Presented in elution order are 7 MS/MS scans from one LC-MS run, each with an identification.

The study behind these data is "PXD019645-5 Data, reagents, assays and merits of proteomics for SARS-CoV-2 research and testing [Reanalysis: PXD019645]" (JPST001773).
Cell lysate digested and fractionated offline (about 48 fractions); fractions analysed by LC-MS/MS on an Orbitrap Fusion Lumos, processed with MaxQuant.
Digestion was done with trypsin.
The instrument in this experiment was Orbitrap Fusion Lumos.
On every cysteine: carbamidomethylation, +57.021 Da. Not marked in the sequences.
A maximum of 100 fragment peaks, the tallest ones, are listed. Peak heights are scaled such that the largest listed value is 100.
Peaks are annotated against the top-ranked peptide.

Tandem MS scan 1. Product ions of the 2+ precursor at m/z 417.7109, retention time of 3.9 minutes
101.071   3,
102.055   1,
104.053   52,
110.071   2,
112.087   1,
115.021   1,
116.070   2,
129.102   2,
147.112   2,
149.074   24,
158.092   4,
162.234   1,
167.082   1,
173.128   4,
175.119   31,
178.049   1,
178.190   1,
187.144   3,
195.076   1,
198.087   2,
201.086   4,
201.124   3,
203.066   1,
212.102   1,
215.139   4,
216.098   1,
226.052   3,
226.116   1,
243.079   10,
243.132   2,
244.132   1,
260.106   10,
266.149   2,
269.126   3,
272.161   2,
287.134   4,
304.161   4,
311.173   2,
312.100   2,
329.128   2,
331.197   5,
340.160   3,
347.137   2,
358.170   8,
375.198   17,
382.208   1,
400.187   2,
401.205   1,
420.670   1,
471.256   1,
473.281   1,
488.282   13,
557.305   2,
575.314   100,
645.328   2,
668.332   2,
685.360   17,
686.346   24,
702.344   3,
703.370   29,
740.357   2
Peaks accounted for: y1 +R = 175.119, y2 +E = 304.161, y3 +A = 375.198, y4 +I = 488.282, y5 +S = 575.314, y6 +Q = 703.370, b2 +MQ = 260.106, b3 +S = 347.137, y1-17 = 158.092, y2-17 = 287.134, y3-17 = 358.170, y4-17 = 471.256, y5-18 = 557.305, y6-18 = 685.360, y6-17 = 686.346, b2-17 = 243.079, b3-18 = 329.128, int. SI-28 = 173.128, int. QS-18 = 198.087, int. AE = 201.086, int. SI = 201.124, int. QS = 216.098, int. SIA = 272.161, int. SIAE = 401.205, Q immonium = 101.071, E immonium = 102.055, M immonium = 104.053, R-17 immonium = 112.087
Best candidate: MQSIAER - 99%

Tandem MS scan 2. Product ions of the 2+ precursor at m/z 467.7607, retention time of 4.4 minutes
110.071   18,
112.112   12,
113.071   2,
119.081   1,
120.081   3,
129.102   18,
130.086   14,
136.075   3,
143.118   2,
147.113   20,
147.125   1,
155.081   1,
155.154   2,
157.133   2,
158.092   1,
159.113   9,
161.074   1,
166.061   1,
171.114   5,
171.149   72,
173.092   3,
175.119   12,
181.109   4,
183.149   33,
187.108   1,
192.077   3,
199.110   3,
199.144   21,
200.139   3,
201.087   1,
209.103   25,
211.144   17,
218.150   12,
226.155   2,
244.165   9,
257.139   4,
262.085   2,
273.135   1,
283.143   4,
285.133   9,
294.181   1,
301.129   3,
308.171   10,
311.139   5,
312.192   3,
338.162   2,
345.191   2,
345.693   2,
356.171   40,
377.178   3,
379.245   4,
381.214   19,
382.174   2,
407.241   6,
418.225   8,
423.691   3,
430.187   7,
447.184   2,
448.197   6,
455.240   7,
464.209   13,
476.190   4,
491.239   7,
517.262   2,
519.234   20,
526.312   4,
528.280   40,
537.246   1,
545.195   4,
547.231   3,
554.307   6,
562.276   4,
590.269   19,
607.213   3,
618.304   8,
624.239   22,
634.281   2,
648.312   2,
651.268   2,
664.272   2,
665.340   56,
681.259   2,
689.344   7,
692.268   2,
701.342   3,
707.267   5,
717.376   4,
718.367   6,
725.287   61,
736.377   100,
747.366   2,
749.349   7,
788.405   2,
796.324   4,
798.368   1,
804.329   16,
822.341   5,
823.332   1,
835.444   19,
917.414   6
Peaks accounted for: y1 +K = 147.113, y2 +A = 218.150, y3 +Y = 381.214, y4 +F = 528.280, y5 +H = 665.340, y6 +A = 736.377, y7 +V = 835.444, y7^2+ = 418.225, b2 +VV = 199.144, b4 +AH = 407.241, b5 +F = 554.307, b6 +Y = 717.376, b7 +A = 788.405, y1-18 = 129.102, y1-17 = 130.086, y2-18 = 200.139, y5-17 = 648.312, a2 = 171.149, a4 = 379.245, a5 = 526.312, int. VA-28 = 143.118, int. VA = 171.114, int. AH-28 = 181.109, int. AH = 209.103, int. HF-28 = 257.139, int. FY-28 = 283.143, int. HF = 285.133, int. VAH = 308.171, int. FY = 311.139, int. AHF = 356.171, int. FYA = 382.174, int. HFY = 448.197, int. VAHF = 455.240, int. AHFY = 519.234, H immonium = 110.071, F immonium = 120.081, Y immonium = 136.075
Best candidate: VVAHFYAK - 99%

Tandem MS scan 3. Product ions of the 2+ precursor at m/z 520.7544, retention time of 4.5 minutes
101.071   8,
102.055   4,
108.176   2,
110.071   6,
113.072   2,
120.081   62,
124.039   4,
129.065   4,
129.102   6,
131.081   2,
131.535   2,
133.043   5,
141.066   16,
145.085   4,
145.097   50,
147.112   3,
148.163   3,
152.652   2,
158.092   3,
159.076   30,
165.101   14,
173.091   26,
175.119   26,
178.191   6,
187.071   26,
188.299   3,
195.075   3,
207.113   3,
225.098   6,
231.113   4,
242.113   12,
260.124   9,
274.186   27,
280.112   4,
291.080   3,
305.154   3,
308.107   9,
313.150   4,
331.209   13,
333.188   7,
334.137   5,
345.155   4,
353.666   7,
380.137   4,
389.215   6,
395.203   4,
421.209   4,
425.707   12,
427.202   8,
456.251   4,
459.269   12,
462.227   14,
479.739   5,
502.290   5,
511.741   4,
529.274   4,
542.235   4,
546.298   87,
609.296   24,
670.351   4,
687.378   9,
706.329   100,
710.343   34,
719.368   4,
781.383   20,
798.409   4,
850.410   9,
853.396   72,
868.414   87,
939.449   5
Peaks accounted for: y1 +R = 175.119, y3 +SA = 333.188, y4 +E = 462.227, y5 +F = 609.296, y5^2+ = 305.154, y6 +T = 710.343, y7 +A = 781.383, y8 +S = 868.414, y9 +A = 939.449, b2 +TA = 173.091, b3 +S = 260.124, y1-17 = 158.092, y8-18 = 850.410, y8-18^2+ = 425.707, b3-18 = 242.113, b4-18 = 313.150, a2 = 145.097, precursor-18^2+ = 511.741, int. AS-28 = 131.081, int. AS-18 = 141.066, int. AS = 159.076, E immonium = 102.055, F immonium = 120.081
Best candidate: TASATFESAR - 99%
Likely co-fragmented peptide: GEFCSQGVR/2 at m/z 520.23, with b2 = 187.071, y2 = 274.186, y3 = 331.209, b3 = 334.137, y4 = 459.269, y5 = 546.298, y6 = 706.329, y7 = 853.396

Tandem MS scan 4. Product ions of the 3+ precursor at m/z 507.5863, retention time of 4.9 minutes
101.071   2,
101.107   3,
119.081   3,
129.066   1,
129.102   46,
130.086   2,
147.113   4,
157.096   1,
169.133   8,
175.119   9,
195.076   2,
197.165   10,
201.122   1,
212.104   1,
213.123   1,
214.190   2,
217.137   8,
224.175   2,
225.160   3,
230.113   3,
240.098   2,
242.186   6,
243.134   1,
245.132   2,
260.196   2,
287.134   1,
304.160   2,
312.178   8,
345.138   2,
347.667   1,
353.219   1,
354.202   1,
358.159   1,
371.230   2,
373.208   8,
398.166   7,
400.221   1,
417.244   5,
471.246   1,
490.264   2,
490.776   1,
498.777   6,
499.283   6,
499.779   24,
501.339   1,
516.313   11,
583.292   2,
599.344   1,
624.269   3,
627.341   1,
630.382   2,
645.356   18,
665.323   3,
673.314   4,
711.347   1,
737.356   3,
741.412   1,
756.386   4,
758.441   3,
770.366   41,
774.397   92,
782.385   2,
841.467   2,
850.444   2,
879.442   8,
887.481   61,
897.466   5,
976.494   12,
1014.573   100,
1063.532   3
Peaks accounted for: y1 +R = 175.119, y2 +H = 312.178, y5 +GVD = 583.292, y6 +Q = 711.347, y7 +A = 782.385, y8 +P = 879.442, y9 +P = 976.494, y10 +S = 1063.532, b2 +TQ = 230.113, b3 +D = 345.138, y6-17^2+ = 347.667, b2-18 = 212.104, Q immonium = 101.071
Best candidate: TQDISPPAQGVDHR - 90%
Likely co-fragmented peptide: KIEEVIER/2 at m/z 508.29, with b2 = 242.186, y2 = 304.160, b3 = 371.230, y3 = 417.244, y4 = 516.313, y5 = 645.356, y6 = 774.397, b7 = 841.467, y7 = 887.481

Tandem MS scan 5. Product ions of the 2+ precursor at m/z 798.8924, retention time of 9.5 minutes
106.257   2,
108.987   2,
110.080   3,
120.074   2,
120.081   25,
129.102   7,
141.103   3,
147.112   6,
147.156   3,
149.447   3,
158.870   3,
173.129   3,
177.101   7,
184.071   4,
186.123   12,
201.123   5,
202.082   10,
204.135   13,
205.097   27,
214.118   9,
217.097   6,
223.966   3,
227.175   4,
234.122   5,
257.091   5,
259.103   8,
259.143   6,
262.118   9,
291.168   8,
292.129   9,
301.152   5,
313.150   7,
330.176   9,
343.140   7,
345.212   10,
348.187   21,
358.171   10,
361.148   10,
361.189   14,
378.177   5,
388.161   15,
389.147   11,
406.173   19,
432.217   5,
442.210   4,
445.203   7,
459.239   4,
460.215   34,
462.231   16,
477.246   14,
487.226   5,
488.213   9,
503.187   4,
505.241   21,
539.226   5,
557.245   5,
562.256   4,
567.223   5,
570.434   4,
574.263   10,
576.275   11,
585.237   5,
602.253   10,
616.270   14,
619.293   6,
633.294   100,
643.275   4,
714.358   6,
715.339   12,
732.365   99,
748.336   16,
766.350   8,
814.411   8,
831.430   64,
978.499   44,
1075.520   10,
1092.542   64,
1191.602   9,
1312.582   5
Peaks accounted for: y1 +K = 147.112, y2 +G = 204.135, y3 +S = 291.168, y4 +G = 348.187, y5 +N = 462.231, y6 +N = 576.275, y7 +G = 633.294, y8 +V = 732.365, y9 +V = 831.430, y10 +F = 978.499, y11 +N = 1092.542, y12 +V = 1191.602, b2 +FG = 205.097, b3 +S = 292.129, b4 +N = 406.173, b5 +V = 505.241, b7 +NF = 766.350, y1-18 = 129.102, y2-18 = 186.123, y4-18 = 330.176, y5-17 = 445.203, y7-17 = 616.270, y8-18 = 714.358, y8-17 = 715.339, y8-17^2+ = 358.171, y9-17 = 814.411, y11-17 = 1075.520, b4-18 = 388.161, b4-17 = 389.147, b5-18 = 487.226, b5-17 = 488.213, b6-17 = 602.253, b7-18 = 748.336, a2 = 177.101, a4 = 378.177, a5 = 477.246, int. SN-18 = 184.071, int. SN = 202.082, int. NV = 214.118, int. NF-28 = 234.122, int. GSN = 259.103, int. NF = 262.118, int. SNV = 301.152, int. VNF = 361.189, F immonium = 120.081
Best candidate: FGSNVNFVVGNNGSGK - 99%

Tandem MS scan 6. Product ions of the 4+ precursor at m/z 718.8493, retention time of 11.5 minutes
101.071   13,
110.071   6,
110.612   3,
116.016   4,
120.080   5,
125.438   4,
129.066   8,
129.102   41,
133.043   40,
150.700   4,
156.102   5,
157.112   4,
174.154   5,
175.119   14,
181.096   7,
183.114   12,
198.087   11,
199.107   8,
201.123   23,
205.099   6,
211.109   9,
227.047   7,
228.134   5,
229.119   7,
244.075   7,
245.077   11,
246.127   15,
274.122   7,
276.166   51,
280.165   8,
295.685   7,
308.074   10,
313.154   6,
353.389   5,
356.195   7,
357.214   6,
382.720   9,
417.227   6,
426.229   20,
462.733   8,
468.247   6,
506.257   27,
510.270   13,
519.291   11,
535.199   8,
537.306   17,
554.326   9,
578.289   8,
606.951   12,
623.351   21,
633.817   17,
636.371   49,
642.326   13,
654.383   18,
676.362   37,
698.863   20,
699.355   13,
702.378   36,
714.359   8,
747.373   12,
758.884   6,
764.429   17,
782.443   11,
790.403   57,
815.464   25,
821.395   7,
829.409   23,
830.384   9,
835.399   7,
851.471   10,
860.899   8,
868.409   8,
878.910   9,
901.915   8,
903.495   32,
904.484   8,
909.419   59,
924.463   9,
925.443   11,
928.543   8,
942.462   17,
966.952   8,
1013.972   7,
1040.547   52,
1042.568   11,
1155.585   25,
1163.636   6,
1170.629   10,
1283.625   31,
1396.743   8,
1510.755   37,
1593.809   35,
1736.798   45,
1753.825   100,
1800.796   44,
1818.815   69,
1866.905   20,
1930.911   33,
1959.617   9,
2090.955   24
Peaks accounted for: y1 +R = 175.119, y2 +T = 276.166, y4 +TE = 506.257, y6 +GL = 676.362, y7 +N = 790.403, y8 +L = 903.495, y9 +H = 1040.547, y10 +D = 1155.585, y10^2+ = 578.289, y11 +Q = 1283.625, y11^2+ = 642.326, y12 +L = 1396.743, y12^2+ = 698.863, y13 +N = 1510.755, y14^2+ +M[Oxidation] = 829.409, y15^2+ +C = 909.419, y16 +I = 1930.911, y17 +C = 2090.955, b2 +EV = 229.119, b3 +K = 357.214, b6 +PTV = 654.383, b7 +Q = 782.443, b8 +C = 942.462, y11-17^2+ = 633.817, y13-17^2+ = 747.373, y14-64 = 1593.809, y15-64 = 1753.825, y15-17 = 1800.796, y16-64 = 1866.905, b2-18 = 211.109, b5-18 = 537.306, b6-18 = 636.371, b7-18 = 764.429, b7-18^2+ = 382.720, b8-18 = 924.463, b8-17 = 925.443, b8-18^2+ = 462.733, a2 = 201.123, precursor-18^4+ = 714.359, int. PT-18 = 181.096, int. PT = 199.107, int. VQ = 228.134, int. CI-28 = 246.127, int. CI = 274.122, int. CM[Oxidation] = 308.074, int. NLQ = 356.195, int. ICM[Oxidation]N = 535.199, int. PTVQCI = 699.355, Q immonium = 101.071, H immonium = 110.071, C(cam) immonium = 133.043
Best candidate: EVKPTVQCICM[Oxidation]NLQDHLNGLTETR - 99%

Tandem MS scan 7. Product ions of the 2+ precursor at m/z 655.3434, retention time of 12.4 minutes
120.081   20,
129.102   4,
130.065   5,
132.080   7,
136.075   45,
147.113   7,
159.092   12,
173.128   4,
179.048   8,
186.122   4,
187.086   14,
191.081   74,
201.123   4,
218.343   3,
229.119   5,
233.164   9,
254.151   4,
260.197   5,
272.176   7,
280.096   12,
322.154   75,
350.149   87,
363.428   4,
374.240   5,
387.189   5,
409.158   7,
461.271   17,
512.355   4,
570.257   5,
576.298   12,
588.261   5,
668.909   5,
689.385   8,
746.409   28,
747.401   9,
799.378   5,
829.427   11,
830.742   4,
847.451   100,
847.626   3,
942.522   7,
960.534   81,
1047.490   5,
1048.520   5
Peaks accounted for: y1 +K = 147.113, y2 +L = 260.197, y3 +N = 374.240, y4 +S = 461.271, y5 +D = 576.298, y6 +L = 689.385, y7 +G = 746.409, y8 +T = 847.451, y9 +I = 960.534, b2 +YW = 350.149, y1-18 = 129.102, y9-18 = 942.522, a2 = 322.154, int. LD-28 = 201.123, int. LD = 229.119, int. TGLD = 387.189, Y immonium = 136.075, W immonium = 159.092
Best candidate: YWITGLDSNLK - 99%